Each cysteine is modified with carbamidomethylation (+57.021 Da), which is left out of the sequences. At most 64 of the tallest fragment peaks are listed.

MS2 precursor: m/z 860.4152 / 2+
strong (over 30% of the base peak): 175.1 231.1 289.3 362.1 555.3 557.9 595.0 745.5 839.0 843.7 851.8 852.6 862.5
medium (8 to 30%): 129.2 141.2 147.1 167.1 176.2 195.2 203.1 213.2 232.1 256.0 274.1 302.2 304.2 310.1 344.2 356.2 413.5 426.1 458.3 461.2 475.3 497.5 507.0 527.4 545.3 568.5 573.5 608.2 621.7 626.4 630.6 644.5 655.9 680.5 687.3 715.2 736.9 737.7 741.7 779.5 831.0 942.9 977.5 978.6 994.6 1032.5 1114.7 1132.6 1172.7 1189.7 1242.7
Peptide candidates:
1. TEMVAGHGGLSGRYER, near certain
PTMs: none; Chemical formula: C71H114N24O24S; Calculated monoisotopic mass: 1718.8159 Da; Precursor mass error: -0.0 ppm; Cleavages seen: 8 of 15; Neutral mass: 1718.816 Da
Fragment assignments:
* 175.1 = y1
* 203.1 = a2
* 213.2 = b2-H2O
* 231.1 = b2
* 304.2 = y2
* 344.2 = b3-H2O
* 362.1 = b3
* 461.2 = b4
* 595.0 = y11++
* 630.6 = y12++
* 680.5 = y5
* 745.5 = y14++
* 851.8 = precursor-H2O++
* 977.5 = y9-NH3
* 978.6 = y9-NH3 isotope
* 994.6 = y9
* 1114.7 = y10-NH3
* 1242.7 = y12-NH3

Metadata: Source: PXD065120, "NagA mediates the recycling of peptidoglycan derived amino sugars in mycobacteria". The sample material stems from Mycolicibacterium smegmatis. Protease used: trypsin. Analysis was carried out on Orbitrap Fusion. MS2 resolution: low (0.5 m/z tolerance).